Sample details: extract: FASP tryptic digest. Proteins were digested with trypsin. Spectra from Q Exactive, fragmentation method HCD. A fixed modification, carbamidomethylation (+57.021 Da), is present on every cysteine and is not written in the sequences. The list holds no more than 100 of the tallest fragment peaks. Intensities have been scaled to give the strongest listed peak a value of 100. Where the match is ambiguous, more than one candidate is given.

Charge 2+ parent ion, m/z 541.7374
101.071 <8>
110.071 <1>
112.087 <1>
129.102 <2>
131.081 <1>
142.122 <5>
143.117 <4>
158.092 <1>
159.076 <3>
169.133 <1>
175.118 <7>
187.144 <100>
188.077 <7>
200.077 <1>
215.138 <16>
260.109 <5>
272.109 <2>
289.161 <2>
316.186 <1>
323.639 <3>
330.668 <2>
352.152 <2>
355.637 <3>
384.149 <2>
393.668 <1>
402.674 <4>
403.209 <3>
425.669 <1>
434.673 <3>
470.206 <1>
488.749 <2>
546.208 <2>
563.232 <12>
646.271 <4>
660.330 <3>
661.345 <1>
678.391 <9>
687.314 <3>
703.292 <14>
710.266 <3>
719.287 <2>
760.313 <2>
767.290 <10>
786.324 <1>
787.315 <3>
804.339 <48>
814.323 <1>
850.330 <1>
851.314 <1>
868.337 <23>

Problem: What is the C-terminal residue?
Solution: R, that is, arginine.

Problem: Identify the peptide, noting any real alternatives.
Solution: TITGM(ox)CNNR (prob. 99%)

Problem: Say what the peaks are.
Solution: [(112.087, "immonium R-17"), (131.081, "int(TG-28)"), (158.092, "y1-17"), (159.076, "int(TG)"), (175.118, "y1"), (187.144, "a2"), (215.138, "b2"), (289.161, "y2"), (316.186, "b3"), (323.639, "y5-64^2+"), (352.152, "y6-64^2+"), (355.637, "y5^2+"), (384.149, "y6^2+"), (402.674, "y7-64^2+"), (425.669, "y7-18^2+"), (434.673, "y7^2+"), (546.208, "y4-17"), (563.232, "y4"), (646.271, "y5-64"), (703.292, "y6-64"), (710.266, "y5"), (767.290, "y6"), (804.339, "y7-64"), (850.330, "y7-18"), (851.314, "y7-17"), (868.337, "y7")]

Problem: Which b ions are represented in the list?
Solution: b2 and b3.

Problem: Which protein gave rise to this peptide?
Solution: Myeloperoxidase (MPO, P05164, Homo sapiens), residues 175 to 183.

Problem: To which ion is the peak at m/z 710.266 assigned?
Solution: mz=710.266; ion=y5; description=the last 5 residues (MCNNR), charge 1+

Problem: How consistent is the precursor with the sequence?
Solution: Expected m/z 541.7395; deviation -3.9 ppm.